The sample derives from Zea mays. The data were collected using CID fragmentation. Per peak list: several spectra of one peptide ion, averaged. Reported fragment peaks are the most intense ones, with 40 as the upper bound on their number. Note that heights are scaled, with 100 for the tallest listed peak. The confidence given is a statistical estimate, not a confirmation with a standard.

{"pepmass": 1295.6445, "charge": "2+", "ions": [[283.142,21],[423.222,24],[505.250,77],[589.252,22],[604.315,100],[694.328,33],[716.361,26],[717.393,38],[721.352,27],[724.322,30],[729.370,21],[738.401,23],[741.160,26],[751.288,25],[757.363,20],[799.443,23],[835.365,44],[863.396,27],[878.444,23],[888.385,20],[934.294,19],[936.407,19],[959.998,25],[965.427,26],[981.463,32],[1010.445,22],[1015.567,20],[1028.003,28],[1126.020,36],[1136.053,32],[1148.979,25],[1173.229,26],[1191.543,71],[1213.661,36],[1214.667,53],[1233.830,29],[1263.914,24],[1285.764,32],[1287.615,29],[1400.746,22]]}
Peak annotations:
y4	505.250
y5 +V	604.315
y6 +L	717.393
y9 +GQI	1015.567
y11 +PT	1213.661
y16^2	878.444
b8	835.365
b11 +ENL	1191.543
y11 iso1	1214.667
First choice: ALGDSLYDENLGEPTGQILVIC[+57.0215]GR (90%)
Formula: C111H180N30O39S
Theoretical neutral mass: 2589.2745 Da
Bonds covered: 7 of 23
Order not fixed by the main ion series: A1-D8, E9-L11, G12-E13, P14-T15, G16-I18, I21-R24